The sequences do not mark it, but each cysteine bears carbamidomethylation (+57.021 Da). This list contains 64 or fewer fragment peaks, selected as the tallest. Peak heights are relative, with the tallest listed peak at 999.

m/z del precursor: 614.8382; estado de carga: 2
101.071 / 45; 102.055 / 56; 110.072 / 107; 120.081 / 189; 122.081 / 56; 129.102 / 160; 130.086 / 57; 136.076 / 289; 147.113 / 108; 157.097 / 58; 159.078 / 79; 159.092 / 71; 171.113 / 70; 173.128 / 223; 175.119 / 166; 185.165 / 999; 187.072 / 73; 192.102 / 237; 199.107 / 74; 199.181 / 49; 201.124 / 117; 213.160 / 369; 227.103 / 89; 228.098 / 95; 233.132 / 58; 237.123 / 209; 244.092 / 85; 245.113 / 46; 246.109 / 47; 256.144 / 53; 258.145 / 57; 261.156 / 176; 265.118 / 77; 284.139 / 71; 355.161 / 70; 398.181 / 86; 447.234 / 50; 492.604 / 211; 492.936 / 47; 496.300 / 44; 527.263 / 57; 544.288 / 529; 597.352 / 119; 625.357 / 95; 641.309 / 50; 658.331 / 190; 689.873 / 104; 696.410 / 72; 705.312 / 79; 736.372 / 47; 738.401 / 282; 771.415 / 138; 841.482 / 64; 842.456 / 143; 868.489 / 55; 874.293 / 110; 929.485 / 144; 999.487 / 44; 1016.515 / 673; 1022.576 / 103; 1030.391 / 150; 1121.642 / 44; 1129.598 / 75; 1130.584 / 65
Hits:
#1 VLSSALNPWNK (99%)
PTMs: none; Molecular formula: C56H89N15O16; Calculated mass: 1227.6612 Da; Error: +0.5 ppm; Intensity explained: 55%; Cleavages seen: 10 of 10; Protein's organism: Homo sapiens; Order not shown by the fragments: none
Fragment matches: 129.102 y1-H2O; 130.086 y1-NH3; 147.113 y1; 159.078 int SA; 159.092 immonium W; 173.128 int LS-CO; 185.165 a2; 201.124 int LS; 213.160 b2; 228.098 int SSA-H2O; 246.109 int SSA; 256.144 int PW-CO; 261.156 y2; 284.139 int PW; 398.181 int NPW; 447.234 y3; 527.263 y4-NH3; 544.288 y4; 641.309 y5-NH3; 658.331 y5; 771.415 y6; 842.456 y7; 929.485 y8; 999.487 y9-NH3; 1016.515 y9; 1129.598 y10

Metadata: Species sampled: Homo sapiens. Ions fragmented via HCD.